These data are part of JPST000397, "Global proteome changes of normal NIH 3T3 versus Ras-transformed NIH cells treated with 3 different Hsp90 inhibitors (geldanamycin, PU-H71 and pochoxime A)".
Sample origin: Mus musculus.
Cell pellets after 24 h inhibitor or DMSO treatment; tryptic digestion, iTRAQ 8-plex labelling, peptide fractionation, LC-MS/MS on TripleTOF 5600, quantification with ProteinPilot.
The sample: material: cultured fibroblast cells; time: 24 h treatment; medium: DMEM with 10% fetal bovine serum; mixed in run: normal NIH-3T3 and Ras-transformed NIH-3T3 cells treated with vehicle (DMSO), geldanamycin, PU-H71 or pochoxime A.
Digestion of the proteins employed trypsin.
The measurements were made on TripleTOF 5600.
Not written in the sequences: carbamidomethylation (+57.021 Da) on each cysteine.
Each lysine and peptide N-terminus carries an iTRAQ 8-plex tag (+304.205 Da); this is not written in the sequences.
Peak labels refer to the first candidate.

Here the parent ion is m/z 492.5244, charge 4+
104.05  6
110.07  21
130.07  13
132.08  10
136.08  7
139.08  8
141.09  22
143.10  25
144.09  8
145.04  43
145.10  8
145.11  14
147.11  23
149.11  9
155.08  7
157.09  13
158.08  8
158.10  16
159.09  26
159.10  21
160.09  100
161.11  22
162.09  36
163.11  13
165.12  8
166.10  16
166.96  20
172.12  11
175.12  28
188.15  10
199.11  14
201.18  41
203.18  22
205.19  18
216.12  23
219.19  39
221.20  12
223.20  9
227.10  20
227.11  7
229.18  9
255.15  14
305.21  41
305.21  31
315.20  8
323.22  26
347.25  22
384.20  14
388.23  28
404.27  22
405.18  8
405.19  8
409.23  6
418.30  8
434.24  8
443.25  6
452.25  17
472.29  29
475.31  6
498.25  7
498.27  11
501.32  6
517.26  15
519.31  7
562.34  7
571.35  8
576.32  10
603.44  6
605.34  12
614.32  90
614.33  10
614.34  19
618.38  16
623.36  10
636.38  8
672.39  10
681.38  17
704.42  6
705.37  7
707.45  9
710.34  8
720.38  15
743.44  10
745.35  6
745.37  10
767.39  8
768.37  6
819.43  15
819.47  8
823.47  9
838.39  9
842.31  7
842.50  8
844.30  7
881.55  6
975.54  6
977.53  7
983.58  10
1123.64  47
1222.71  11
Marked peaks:
104.05 → M immonium
158.10 → y1-17
175.12 → y1
305.21 → tag ion
388.23 → y3
404.27 → b1
519.31 → b2
576.32 → b3
614.33 → y5
745.37 → y6
1123.64 → b5
1222.71 → b6
Call: VDGKDVMPEVNR
Certainty: probable
Next best: none found
Modifications: only the fixed ones; Formula: C70[13C]14H143N23[15N]2O26S; Precursor error: -4.2 ppm; Explained intensity: 14%; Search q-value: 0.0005; Measured neutral mass: 1966.068 Da